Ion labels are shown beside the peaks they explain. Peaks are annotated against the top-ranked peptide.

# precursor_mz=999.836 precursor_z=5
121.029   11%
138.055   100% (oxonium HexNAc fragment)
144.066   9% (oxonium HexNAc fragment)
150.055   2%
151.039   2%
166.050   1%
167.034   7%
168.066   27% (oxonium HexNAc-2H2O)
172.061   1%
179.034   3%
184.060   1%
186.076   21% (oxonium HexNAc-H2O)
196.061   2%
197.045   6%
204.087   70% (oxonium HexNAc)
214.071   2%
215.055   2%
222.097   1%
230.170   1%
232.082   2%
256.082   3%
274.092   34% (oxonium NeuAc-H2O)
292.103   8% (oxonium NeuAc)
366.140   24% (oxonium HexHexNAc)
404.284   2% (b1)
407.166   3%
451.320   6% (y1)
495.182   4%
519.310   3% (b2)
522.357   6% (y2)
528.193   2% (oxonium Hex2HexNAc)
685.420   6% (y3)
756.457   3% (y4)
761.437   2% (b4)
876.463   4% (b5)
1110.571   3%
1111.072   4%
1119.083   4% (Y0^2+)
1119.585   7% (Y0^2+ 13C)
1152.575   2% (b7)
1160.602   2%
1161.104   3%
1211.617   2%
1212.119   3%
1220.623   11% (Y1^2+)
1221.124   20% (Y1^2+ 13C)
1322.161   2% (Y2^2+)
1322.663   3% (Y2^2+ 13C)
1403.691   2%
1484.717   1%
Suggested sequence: [+304.2071]-VDLEDFENNTAYAK[+304.2071] with an N-glycan of about 2758 Da, composition not settled
Match probability: 0.90
Not ruled out: none close
Neutral mass: 4994.144 Da

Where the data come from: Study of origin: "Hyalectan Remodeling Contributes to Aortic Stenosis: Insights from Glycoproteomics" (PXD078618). The sample was prepared from Homo sapiens. Glycoproteomic profiling of human aortic valve leaflets to study extracellular matrix and proteoglycan (hyalectan) remodeling in calcific aortic valve disease. Control valves from transplant donors were compared with noncalcified and calcified regions of diseased valves, multiplexed by TMTpro labelling with a pooled reference channel. Recorded for this sample: material: aortic valve leaflet; extract: guanidine HCl extract, glycopeptide enriched (HILIC-Z); multiplexed groups: control valve, noncalcified and calcified regions of diseased valve, pooled reference. Proteins were subjected to digestion with trypsin. Measured on Orbitrap Ascend (HCD).